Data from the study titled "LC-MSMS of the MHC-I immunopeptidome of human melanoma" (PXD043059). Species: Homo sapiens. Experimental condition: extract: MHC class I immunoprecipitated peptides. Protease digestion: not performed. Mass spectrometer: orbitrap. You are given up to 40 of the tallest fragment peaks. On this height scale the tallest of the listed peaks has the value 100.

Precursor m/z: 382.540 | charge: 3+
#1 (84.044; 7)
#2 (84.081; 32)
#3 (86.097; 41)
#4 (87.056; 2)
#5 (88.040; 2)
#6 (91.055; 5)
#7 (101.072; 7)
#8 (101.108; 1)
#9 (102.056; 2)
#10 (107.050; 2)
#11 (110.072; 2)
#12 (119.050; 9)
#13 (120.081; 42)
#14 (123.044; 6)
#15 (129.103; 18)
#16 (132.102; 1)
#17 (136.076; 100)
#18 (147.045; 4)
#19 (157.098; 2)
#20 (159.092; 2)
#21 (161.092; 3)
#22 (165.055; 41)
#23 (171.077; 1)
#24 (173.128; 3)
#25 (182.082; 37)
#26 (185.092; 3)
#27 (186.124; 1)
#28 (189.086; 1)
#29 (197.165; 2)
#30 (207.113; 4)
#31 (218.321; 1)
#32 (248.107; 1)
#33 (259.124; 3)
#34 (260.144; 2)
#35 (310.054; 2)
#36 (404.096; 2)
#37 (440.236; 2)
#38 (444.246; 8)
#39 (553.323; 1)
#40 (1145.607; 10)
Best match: KMKIQTSFY (prob. 85%); alternatively another sequence or form (prob. 15%)
PTMs: none
Cleavages seen: 2 of 8
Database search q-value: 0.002
Precursor neutral mass: 1144.598 Da
Interpreted peaks: imm. Q-NH3 84.04; imm. K-NH3 84.08; imm. L/I 86.10; imm. Q 101.07; a1 101.11; imm. F 120.08; imm. Y 136.08; int. TS-CO 161.09; int. TS-H2O 171.08; y1 182.08; int. TS 189.09; b2 260.14; parent 1145.61